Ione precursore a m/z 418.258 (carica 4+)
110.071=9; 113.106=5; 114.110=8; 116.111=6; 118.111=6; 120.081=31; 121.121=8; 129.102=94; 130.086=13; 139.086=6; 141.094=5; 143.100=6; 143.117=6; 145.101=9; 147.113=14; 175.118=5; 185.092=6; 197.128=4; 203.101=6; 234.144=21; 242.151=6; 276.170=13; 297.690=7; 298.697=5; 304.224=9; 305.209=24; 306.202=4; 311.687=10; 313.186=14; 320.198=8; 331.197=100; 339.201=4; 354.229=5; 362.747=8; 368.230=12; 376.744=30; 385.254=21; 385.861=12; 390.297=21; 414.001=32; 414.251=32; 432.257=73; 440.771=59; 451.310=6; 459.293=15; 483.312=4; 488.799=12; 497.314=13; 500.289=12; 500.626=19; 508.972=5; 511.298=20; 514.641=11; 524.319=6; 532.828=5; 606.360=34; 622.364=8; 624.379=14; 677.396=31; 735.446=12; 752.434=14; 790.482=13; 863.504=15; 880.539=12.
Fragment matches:
147.113,y1
234.144,y2
331.197,y3
459.293,y4
606.360,y5
677.396,y6
339.201,y6^2
790.482,y7
514.641,y14^3
320.198,b6^2
376.744,b7^2
880.539,b8
440.771,b8^2
497.314,b9^2
532.828,b10^2
129.102,y1-H2O
130.086,y1-NH3
313.186,y3-H2O
622.364,b6-NH3
311.687,b6-NH3^2
735.446,b7-NH3
368.230,b7-NH3^2
863.504,b8-NH3
432.257,b8-NH3^2
488.799,b9-NH3^2
524.319,b10-NH3^2
414.001,precursor-NH3^4
185.092,int. PS
242.151,int. IQ
276.170,int. FK
120.081,imm. F
414.251,precursor-NH3^4 iso1
Shortlist:
#1 KGSRPIIQIAFKPSK, 0.99
Modifications: none | Calculated monoisotopic mass: 1669.0039 Da | Measured neutral mass: 1669.003 Da | Residues whose order the peaks leave open: G2-I6

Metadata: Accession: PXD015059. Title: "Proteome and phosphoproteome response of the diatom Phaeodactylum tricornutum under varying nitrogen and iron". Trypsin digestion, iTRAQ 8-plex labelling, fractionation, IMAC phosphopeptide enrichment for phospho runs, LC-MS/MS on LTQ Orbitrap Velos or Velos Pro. The protein sample was treated with trypsin for digestion. Which instrument? LTQ Orbitrap Velos.